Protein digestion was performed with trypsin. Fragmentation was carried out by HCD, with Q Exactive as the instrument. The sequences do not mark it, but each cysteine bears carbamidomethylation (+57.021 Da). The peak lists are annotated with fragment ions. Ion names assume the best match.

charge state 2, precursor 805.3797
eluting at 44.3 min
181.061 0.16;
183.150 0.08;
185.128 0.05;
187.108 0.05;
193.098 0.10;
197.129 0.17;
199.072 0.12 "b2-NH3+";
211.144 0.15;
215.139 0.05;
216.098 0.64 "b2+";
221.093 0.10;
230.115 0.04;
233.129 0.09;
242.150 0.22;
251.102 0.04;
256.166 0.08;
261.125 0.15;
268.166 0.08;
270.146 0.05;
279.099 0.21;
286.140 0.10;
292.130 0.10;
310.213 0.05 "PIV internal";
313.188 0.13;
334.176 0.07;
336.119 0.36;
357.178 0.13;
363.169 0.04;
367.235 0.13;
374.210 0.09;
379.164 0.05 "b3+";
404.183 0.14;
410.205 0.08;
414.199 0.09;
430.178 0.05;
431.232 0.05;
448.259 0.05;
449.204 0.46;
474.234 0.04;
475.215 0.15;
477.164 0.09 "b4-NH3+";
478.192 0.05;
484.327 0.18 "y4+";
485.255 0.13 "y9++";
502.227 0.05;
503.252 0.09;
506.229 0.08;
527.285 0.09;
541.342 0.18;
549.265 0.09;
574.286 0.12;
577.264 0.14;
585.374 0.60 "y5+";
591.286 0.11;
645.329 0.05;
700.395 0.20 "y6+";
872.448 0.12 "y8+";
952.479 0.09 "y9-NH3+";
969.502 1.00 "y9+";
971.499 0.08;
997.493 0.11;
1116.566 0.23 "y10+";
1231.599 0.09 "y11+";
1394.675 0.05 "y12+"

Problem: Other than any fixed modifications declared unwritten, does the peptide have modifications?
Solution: None to report.

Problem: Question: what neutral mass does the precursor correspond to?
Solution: Computed: 1608.745 Da. Method: (m/z − 1.00728) × 2.

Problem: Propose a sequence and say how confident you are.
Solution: SQYDFPGDDTPIVR
Estimated confidence: 99%

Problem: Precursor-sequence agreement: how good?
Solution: Error +1.8 ppm vs. calculated m/z 805.3783.

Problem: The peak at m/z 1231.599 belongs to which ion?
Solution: For m/z 1231.599, the assignment is y11+: the last 11 residues (DFPGDDTPIVR), charge 1+.

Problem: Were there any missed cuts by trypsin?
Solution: Zero missed sites.

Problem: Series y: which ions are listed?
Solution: y4, y5, y6, y8, y9, y10, y11 and y12.